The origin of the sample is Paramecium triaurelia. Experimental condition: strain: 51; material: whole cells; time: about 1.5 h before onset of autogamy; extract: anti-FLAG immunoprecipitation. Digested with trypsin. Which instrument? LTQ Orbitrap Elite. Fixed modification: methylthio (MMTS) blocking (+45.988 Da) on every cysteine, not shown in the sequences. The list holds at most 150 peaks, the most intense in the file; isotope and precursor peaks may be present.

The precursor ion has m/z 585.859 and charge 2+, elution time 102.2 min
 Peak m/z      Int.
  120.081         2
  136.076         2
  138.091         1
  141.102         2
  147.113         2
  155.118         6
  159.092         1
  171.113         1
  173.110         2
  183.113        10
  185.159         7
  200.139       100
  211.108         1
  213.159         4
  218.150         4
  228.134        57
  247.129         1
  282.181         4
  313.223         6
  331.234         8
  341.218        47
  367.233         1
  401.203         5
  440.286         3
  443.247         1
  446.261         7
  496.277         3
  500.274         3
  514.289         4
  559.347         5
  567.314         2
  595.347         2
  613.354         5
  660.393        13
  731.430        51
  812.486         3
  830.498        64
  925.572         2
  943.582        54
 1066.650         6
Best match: NLLVATLDLAK
Assignment confidence: 0.99
Mods: none
Elemental formula: C53H95N13O16
Backbone bonds with an ion: 9 of 10
Precursor neutral mass: 1169.703 Da
Order not fixed by the main ion series: N1-L2
Fragment ions:
ion	m/z
y1	147.113
internal-VA	171.113
a2	200.139
b2-17	211.108
internal-LV	213.159
y2	218.150
b2	228.134
a3	313.223
y3	331.234
b3	341.218
internal-ATLD	401.203
b4	440.286
internal-TLDL	443.247
y4	446.261
y5	559.347
b6-17	595.347
y6	660.393
y7	731.430
y8-18	812.486
y8	830.498
y9-18	925.572
y9	943.582